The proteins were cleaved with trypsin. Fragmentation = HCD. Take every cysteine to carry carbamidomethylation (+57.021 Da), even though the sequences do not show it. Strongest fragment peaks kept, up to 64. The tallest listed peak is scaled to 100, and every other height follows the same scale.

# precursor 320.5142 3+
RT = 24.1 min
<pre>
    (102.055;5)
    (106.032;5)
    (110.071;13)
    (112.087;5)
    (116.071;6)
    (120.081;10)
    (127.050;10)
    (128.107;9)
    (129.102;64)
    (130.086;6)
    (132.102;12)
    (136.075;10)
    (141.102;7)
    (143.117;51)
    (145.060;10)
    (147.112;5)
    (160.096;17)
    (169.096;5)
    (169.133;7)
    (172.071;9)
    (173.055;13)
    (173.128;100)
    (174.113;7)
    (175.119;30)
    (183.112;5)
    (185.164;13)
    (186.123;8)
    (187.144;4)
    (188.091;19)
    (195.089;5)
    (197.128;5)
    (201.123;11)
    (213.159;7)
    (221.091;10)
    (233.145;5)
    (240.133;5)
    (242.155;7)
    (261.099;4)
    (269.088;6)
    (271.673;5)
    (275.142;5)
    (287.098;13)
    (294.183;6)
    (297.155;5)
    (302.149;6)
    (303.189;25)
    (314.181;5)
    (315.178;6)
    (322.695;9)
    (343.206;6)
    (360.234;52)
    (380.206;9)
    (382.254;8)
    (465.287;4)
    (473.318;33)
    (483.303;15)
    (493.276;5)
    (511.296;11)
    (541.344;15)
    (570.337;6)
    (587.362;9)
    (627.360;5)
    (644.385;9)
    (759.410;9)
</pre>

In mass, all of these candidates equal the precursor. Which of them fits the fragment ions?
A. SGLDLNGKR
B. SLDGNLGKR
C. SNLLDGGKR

B fits best. b and y ions that find a matching peak: 5 for A, 10 for B and 2 for C.

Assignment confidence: confident, 99%
Labelled peaks:
173.128,a2
360.234,y3
473.318,y4
175.119,y1
287.098,int(DGN)
201.123,b2
644.385,y6
759.410,y7
322.695,y6 2+
587.362,y5
380.206,y7 2+
294.183,y5 2+
570.337,y5-NH3
343.206,y3-NH3
183.112,b2-H2O
314.181,y6-NH3 2+
627.360,y6-NH3
112.087,immonium R-NH3